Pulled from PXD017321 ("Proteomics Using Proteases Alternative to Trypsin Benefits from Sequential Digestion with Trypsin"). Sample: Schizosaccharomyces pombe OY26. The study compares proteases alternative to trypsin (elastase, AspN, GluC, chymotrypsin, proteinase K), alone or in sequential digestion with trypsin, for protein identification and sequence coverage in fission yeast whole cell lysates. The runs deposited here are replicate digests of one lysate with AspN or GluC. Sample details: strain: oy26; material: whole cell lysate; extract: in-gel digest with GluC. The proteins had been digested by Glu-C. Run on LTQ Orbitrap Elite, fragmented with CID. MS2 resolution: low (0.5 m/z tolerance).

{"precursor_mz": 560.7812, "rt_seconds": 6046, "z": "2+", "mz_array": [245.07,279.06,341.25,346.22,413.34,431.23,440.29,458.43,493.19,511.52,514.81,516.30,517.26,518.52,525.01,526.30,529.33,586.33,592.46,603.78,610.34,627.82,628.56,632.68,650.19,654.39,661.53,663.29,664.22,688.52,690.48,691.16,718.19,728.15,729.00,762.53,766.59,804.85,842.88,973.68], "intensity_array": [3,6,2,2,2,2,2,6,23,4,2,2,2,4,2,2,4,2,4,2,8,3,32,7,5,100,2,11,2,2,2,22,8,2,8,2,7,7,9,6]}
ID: SGTLVAVDVME
Confidence in the match: 0.75
Not ruled out: TGSLVAVDVME (0.25)
The evidence is split between these peptides.
Ions assigned, assuming the first:
m/z 279.06: y2
m/z 458.43: b5
m/z 493.19: y4
m/z 511.52: b6-H2O
m/z 529.33: b6
m/z 592.46: y5
m/z 610.34: b7-H2O
m/z 628.56: b7
m/z 663.29: y6
m/z 664.22: y6 13C
m/z 842.88: b9
m/z 973.68: b10